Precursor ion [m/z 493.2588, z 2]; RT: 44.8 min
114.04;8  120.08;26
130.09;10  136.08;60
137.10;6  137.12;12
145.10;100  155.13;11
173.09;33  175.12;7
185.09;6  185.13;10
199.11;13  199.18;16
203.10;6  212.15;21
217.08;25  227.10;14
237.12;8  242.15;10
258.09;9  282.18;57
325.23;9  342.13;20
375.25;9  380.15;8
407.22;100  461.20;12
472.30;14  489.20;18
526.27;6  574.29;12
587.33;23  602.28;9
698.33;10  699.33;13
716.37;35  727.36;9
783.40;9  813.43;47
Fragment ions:
ion	m/z
imm(F)	120.08
y1-H2O	137.12
a2	145.10
y1	155.13
b2	173.09
internal-PE-CO	199.11
y2	212.15
internal-PE	227.10
a3	242.15
y3	325.23
internal-PED	342.13
y7²⁺	407.22
y4	472.30
internal-PEDF	489.20
y5	587.33
internal-PEDFL	602.28
y6	716.37
y7	813.43
Top candidate: TAPEDFLGK[Label:13C(6)15N(2)]
Assignment confidence: 99%
Other candidates: -
PTMs: a heavy SILAC label on K9
Calculated monoisotopic mass: 984.5008 Da
Intensity explained: 62%
Taxon: Homo sapiens

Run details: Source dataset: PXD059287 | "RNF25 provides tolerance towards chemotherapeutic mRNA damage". The origin of the sample is Homo sapiens. Sample conditions: strain: HAP1; material: cells; dose: 5 µM; time: 4 hours; extract: diGly (ubiquitin remnant) peptide enrichment. Proteolysis: trypsin. Acquisition: HCD on Q Exactive Plus.